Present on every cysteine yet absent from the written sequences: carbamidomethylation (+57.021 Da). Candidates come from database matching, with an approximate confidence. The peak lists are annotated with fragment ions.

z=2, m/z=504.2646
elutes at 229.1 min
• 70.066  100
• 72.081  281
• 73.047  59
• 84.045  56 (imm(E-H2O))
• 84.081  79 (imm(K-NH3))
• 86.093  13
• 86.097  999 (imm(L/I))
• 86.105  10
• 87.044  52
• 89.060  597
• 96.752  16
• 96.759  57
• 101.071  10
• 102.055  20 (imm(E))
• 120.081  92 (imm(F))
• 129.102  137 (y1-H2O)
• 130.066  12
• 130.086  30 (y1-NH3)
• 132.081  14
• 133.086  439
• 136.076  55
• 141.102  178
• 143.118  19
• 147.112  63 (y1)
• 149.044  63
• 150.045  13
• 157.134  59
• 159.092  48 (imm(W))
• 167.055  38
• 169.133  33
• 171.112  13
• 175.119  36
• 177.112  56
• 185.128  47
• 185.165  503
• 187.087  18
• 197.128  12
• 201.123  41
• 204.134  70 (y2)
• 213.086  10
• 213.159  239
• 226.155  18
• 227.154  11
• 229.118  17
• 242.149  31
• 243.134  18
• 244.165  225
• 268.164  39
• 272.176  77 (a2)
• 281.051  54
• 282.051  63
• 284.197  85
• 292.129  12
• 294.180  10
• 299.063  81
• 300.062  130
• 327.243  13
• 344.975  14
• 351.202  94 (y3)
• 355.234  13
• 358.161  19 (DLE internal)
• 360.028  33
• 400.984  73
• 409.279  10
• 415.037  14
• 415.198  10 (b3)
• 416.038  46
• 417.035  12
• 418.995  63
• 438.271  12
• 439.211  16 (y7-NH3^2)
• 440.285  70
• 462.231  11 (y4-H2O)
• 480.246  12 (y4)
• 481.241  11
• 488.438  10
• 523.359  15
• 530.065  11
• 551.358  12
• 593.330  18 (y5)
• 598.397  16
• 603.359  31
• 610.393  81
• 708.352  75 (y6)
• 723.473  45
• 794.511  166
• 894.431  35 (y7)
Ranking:
* IWDLEFGK [confident, 99%]
Modified residues: none | Theoretical neutral mass: 1006.5124 Da | Precursor error: +2.2 ppm | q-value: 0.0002 | Neutral mass: 1006.515 Da | Order not fixed by the main ion series: none
Probable co-eluting peptide: VIALGLPVPK, charge 2, m/z 503.84; its peaks: b2 213.159, y2 244.165, b3 284.197, y4 440.285, y6 610.393, y7 723.473, y8 794.511

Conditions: The sample was prepared from Trichoplax sp. H2. The sample: material: whole animals. Digest: trypsin. Peptides were fragmented with HCD and the spectra were recorded on Q Exactive.